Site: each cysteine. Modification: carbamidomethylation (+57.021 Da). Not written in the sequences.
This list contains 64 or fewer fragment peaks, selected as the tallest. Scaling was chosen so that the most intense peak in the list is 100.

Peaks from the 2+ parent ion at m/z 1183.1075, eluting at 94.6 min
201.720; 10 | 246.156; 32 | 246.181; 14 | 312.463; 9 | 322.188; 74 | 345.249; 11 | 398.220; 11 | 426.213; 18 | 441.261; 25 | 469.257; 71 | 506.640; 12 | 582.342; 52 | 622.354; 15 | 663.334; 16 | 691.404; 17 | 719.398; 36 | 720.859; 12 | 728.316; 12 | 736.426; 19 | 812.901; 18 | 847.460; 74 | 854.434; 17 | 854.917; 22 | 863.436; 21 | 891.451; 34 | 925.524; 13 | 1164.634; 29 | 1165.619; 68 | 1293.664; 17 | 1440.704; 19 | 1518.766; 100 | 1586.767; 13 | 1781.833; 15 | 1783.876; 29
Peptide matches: {"AIHFIHQPWYFTTTYNVVK": "very high, 99%"}
Modified residues: none; Calculated monoisotopic mass: 2364.2055 Da; Measured neutral mass: 2364.200 Da; Order not shown by the fragments: A1-H3, P8-Y10, Y15-N16, V18-K19
Matched peaks:
  1518.77 y12
  847.46 b7
  322.19 b3
  469.26 b4
  582.34 b5
  719.40 b6
  1783.88 y14
  441.26 a4
  863.44 b14-H2O^2+
  1440.70 b11
  812.90 b13-H2O^2+
  691.40 a6
  1293.66 b10
  622.35 y5
  246.18 y2
  720.86 b11^2+
  345.25 y3
  398.22 int. IHF

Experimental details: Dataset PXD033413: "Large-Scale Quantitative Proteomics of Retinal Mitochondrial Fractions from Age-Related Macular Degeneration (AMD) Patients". Source organism: Homo sapiens. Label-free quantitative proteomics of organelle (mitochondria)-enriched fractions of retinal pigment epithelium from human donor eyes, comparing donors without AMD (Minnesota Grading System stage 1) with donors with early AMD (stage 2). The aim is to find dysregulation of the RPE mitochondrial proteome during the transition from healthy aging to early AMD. The sample: material: retinal pigment epithelium, organelle-enriched fraction; clinical group: early AMD (Minnesota Grading System stage 2). The proteins had been digested by trypsin. MS/MS acquired on Orbitrap Fusion Lumos.